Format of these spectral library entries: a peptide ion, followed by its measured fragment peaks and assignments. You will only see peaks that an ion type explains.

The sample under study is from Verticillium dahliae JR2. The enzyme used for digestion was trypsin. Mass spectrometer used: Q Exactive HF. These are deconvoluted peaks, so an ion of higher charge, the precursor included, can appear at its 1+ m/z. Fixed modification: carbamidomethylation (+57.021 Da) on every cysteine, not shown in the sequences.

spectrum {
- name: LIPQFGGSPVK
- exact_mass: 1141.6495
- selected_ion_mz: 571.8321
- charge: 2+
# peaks
84.081 : 5% "immonium K-17"
86.097 : 48% "immonium L/I"
101.071 : 2% "immonium Q"
120.081 : 2% "immonium F"
129.102 : 9% "y1-18"
130.086 : 5% "y1-17"
147.113 : 16% "y1"
198.123 : 13% "int. PQ-28"
199.180 : 58% "a2"
226.118 : 45% "int. PQ"
227.175 : 11% "b2"
246.182 : 1% "y2"
343.233 : 13% "y3"
373.186 : 6% "int. PQF"
401.214 : 4% "y8-18^2"
430.265 : 2% "y4"
487.282 : 3% "y5"
544.308 : 21% "y6"
574.262 : 7% "int. PQFGGS"
673.363 : 1% "y7-18"
691.377 : 62% "y7"
801.420 : 2% "y8-18"
802.414 : 10% "y8-17"
819.432 : 13% "y8"
898.476 : 2% "y9-18"
899.460 : 11% "y9-17"
916.488 : 100% "y9"
}
Estimated confidence: 0.99

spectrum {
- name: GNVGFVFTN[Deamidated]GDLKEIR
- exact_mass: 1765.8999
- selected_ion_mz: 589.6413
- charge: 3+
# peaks
155.045 : 21% "b2-17"
172.072 : 70% "b2"
175.119 : 17% "y1"
177.102 : 16% "int. GF-28"
205.097 : 23% "int. GF"
219.149 : 29% "int. FV-28"
221.129 : 12% "int. FT-28"
247.145 : 18% "int. FV"
249.124 : 10% "int. FT"
271.141 : 9% "b3"
274.102 : 20% "int. TN[Deamidated]G"
288.203 : 28% "y2"
304.166 : 27% "int. VGF"
311.135 : 19% "b4-17"
329.717 : 6% "y5^2"
417.245 : 8% "y3"
458.202 : 6% "b5-17"
545.338 : 7% "y4"
658.427 : 20% "y5"
830.474 : 35% "y7"
945.501 : 85% "y8"
1046.551 : 100% "y9"
1175.600 : 9% "y10-18"
1193.621 : 82% "y10"
1292.692 : 16% "y11"
1496.777 : 9% "y13"
}
Estimated confidence: 0.99